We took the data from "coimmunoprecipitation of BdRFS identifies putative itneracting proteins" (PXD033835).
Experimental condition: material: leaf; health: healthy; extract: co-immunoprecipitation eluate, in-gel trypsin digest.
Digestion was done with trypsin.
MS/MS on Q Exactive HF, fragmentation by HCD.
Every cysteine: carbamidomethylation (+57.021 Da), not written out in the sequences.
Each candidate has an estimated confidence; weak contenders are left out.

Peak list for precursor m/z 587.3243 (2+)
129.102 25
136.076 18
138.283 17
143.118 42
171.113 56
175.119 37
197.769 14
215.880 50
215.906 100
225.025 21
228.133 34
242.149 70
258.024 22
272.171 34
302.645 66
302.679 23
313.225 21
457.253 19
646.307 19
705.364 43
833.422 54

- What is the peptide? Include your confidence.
  IGAVQTFGQPR (99%)

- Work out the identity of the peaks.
  143.118 → a(2)
171.113 → b(2)
175.119 → y(1)
228.133 → internal VQ
242.149 → b(3)
272.171 → y(2)
457.253 → y(4)
705.364 → y(6)
833.422 → y(7)

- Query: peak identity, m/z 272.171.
  The ion y(2) gives the peak at m/z 272.171; it corresponds to the last 2 residues (PR), charge 1+.